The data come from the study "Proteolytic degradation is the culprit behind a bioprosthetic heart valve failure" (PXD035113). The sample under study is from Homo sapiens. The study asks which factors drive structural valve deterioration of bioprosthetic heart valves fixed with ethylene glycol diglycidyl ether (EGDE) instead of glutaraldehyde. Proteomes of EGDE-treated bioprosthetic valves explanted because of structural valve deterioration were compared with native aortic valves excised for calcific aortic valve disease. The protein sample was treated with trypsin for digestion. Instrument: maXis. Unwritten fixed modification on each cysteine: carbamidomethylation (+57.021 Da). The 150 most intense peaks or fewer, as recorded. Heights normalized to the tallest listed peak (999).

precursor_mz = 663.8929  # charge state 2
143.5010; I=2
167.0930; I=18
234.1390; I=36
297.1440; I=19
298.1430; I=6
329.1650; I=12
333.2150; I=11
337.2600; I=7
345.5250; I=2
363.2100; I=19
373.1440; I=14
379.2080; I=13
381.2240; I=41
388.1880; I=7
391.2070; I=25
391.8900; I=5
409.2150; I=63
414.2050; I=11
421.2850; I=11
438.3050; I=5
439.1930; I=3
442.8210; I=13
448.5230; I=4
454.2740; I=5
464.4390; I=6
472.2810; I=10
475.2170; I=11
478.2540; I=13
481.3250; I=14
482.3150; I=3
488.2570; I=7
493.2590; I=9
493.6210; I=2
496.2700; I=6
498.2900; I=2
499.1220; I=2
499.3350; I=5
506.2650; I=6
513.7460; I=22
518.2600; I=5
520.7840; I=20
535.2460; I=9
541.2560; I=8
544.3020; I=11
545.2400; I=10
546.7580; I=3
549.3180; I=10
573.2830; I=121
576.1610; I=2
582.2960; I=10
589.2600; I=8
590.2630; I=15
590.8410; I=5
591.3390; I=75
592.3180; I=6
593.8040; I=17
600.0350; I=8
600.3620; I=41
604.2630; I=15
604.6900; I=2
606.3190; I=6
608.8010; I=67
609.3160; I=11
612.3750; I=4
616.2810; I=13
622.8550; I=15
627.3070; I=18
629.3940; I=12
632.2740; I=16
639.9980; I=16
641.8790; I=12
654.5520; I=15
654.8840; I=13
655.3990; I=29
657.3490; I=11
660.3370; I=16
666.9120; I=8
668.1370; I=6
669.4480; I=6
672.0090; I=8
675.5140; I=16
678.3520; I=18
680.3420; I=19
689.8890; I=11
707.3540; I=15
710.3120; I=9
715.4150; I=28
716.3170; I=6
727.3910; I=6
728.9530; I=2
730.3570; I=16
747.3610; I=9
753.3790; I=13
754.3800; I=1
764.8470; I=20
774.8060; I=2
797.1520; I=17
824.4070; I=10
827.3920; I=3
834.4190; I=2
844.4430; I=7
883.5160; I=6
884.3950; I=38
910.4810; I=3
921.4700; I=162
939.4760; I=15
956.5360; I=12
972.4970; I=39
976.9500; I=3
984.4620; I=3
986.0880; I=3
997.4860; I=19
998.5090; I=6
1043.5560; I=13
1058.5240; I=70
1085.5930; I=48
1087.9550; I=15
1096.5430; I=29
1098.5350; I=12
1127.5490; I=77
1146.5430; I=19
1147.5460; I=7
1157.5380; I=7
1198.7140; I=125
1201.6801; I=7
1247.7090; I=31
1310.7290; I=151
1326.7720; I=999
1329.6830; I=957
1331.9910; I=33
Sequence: KLLQEDTPVRK - good
Calculated monoisotopic mass: 1325.7667 Da
Bonds covered: 7 of 10
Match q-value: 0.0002
Species: Homo sapiens
Precursor neutral mass: 1325.771 Da
Assignments: 1326.7720 precursor, 591.3390 y_10-NH3++, 1085.5930 y_9, 972.4970 y_8, 715.4150 y_6, 481.3250 y_4-H2O, 654.8840 precursor-H2O++, 478.2540 y_8-NH3++, 844.4430 y_7, 337.2600 b_3-H2O, 727.3910 b_6, 499.3350 y_4, 590.8410 b_10++, 612.3750 b_5, 482.3150 y_4-NH3